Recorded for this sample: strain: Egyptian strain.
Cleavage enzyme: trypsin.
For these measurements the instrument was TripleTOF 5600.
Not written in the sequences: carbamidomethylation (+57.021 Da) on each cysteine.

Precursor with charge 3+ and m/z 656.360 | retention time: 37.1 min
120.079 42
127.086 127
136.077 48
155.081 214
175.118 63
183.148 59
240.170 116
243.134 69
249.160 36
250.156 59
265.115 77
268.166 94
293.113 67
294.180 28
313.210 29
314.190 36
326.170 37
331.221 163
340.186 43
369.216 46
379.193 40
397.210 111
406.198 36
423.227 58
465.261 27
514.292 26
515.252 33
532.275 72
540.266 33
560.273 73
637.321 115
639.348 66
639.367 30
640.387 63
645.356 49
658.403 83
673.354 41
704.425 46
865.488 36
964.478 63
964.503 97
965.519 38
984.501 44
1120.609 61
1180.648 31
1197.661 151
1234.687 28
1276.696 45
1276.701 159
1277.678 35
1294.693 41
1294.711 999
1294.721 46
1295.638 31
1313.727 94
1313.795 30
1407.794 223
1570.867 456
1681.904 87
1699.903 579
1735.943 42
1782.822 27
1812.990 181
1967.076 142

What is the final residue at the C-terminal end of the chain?
R (arginine).

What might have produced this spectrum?
GPIEYIPPVEVDVIDRR, 99%

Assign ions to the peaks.
127.086	a2
136.077	Imm-Y
155.081	b2
175.118	y1
240.170	a3
243.134	int IE
250.156	b3-H2O
268.166	b3
293.113	int EY
294.180	int PPV
313.210	y2-H2O
314.190	y2-NH3
326.170	int PVE
331.221	y2
340.186	int PIE
369.216	a4
379.193	b4-H2O
397.210	b4
406.198	int IEY
423.227	int PPVE
532.275	a5
540.266	int PVEVD
560.273	b5
637.321	int PPVEVD
639.348	y11-NH3 2+
640.387	y5-H2O
658.403	y5
673.354	b6
984.501	y8-NH3
1180.648	y10-NH3
1197.661	y10
1276.701	y11-H2O
1277.678	y11-NH3
1294.711	y11
1407.794	y12
1570.867	y13
1681.904	y14-H2O
1699.903	y14
1812.990	y15
1967.076	precursor

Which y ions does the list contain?
y1, y2, y5, y10, y11, y12, y13, y14 and y15.

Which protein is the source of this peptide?
Major vault protein (MS3_00009274, A0A922S5V2), residues 372 to 388.

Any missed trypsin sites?
The enzyme failed to cut after R16, giving a count of 1.

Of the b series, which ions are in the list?
b2, b3, b4, b5 and b6.